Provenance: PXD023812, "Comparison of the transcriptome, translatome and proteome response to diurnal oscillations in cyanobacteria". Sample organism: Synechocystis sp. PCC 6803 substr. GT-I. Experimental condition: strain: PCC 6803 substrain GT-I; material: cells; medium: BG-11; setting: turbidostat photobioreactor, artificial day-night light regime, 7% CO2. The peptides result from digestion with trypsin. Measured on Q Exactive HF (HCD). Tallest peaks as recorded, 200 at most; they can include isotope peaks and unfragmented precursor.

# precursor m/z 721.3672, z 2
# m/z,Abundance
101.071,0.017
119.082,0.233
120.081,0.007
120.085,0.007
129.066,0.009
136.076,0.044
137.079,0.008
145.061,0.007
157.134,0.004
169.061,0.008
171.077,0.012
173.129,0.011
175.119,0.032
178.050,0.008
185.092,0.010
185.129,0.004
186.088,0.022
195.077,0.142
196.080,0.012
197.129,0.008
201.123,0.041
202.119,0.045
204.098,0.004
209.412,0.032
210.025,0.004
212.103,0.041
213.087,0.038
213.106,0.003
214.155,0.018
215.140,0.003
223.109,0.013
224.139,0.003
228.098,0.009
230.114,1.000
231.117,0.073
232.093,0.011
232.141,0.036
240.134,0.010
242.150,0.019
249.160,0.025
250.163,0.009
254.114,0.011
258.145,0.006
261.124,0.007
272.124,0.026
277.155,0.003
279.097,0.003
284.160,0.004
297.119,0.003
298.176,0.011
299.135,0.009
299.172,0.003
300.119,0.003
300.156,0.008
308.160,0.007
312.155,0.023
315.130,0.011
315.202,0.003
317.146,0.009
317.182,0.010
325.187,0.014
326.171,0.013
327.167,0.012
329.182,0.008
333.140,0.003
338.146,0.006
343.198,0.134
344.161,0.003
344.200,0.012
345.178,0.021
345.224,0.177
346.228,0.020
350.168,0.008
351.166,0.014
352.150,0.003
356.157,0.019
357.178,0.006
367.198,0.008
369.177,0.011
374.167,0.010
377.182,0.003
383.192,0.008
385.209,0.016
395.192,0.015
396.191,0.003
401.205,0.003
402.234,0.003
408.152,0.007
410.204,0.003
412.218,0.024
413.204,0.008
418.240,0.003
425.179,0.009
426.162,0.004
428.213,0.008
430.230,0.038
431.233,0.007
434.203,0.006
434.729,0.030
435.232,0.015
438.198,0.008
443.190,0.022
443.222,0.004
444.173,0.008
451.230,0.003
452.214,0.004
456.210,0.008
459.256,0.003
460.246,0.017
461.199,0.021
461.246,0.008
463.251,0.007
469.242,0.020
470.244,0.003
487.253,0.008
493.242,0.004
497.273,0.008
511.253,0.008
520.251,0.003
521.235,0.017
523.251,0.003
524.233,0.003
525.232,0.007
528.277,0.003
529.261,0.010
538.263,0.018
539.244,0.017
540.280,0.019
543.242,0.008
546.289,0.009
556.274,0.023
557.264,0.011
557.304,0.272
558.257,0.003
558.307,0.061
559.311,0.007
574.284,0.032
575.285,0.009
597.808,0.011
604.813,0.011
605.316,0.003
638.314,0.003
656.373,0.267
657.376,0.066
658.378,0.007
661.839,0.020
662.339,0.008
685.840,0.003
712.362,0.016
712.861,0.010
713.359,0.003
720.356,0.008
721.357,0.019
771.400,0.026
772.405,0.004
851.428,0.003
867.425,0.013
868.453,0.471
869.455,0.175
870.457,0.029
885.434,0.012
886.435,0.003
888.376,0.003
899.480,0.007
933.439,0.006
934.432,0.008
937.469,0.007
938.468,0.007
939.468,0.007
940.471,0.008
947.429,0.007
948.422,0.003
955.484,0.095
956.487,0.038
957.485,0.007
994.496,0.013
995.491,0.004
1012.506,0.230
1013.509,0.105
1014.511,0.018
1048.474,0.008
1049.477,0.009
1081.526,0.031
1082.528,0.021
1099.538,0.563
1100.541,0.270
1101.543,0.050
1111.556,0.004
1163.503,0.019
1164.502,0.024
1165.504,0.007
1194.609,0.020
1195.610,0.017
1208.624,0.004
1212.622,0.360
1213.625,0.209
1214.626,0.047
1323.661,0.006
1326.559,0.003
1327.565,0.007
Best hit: TQISGSPDVPDLGR
P(correct): 99%
PTMs: none | Chemical formula: C60H100N18O23 | Mass error: -0.7 ppm | Explained intensity: 81% | Backbone bonds with an ion: 11 of 13 | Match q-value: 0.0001 | Source protein: Cytochrome b6-f complex iron-sulfur subunit 2 (petC2, P26290) | Taxon: Synechocystis sp. | Precursor neutral mass: 1440.720 Da | Order taken from the database: T1-Q2, P10-D11
Assigned peaks: 175.119 (y1) | 232.141 (y2) | 345.224 (y3) | 557.304 (y5) | 656.373 (y6) | 771.400 (y7) | 868.453 (y8) | 434.729 (y8^2+) | 955.484 (y9) | 1012.506 (y10) | 1099.538 (y11) | 1212.622 (y12) | 230.114 (b2) | 343.198 (b3) | 430.230 (b4) | 487.253 (b5) | 574.284 (b6) | 885.434 (b9) | 443.222 (y4-NH3) | 540.280 (y5-NH3) | 851.428 (y8-NH3) | 937.469 (y9-H2O) | 994.496 (y10-H2O) | 1081.526 (y11-H2O) | 1194.609 (y12-H2O) | 597.808 (y12-H2O^2+) | 1323.661 (y13-NH3) | 661.839 (y13-H2O^2+) | 212.103 (b2-H2O) | 213.087 (b2-NH3) | 325.187 (b3-H2O) | 326.171 (b3-NH3) | 412.218 (b4-H2O) | 413.204 (b4-NH3) | 469.242 (b5-H2O) | 556.274 (b6-H2O) | 867.425 (b9-H2O) | 202.119 (a2) | 315.202 (a3) | 402.234 (a4) | 459.256 (a5) | 546.289 (a6) | 712.362 (precursor-H2O^2+) | 145.061 (internal-SG) | 173.129 (internal-IS-CO) | 185.092 (internal-SP) | 197.129 (internal-VP) | 201.123 (internal-IS) | 214.155 (internal-QI-CO) | 232.093 (internal-SGS) | 240.134 (internal-ISG-H2O) | 242.150 (internal-QI) | 258.145 (internal-ISG) | 300.119 (internal-SPD) | 312.155 (internal-PDV) | 329.182 (internal-QIS) | 345.178 (internal-ISGS) | 383.192 (internal-PDLG) | 524.233 (internal-PDVPD) | 101.071 (imm Q) | 213.106 (b2-H2O iso1) | 231.117 (b2 iso1) | 344.200 (b3 iso1) | 346.228 (y3 iso1) | 431.233 (b4 iso1) | 435.232 (y8^2+ iso1) | 470.244 (b5-H2O iso1) | 558.307 (y5 iso1) | 559.311 (y5 iso2) | 575.285 (b6 iso1) | 657.376 (y6 iso1) | 658.378 (y6 iso2) | 662.339 (y13-H2O^2+ iso1) | 712.861 (precursor-H2O^2+ iso1) | 713.359 (precursor-H2O^2+ iso2) | 772.405 (y7 iso1) | 869.455 (y8 iso1) | 870.457 (y8 iso2) | 886.435 (b9 iso1) | 938.468 (y9-H2O iso1) | 939.468 (y9-H2O iso2) | 956.487 (y9 iso1) | 957.485 (y9 iso2) | 995.491 (y10-H2O iso1) | 1013.509 (y10 iso1) | 1014.511 (y10 iso2) | 1082.528 (y11-H2O iso1) | 1100.541 (y11 iso1) | 1101.543 (y11 iso2) | 1195.610 (y12-H2O iso1) | 1213.625 (y12 iso1) | 1214.626 (y12 iso2)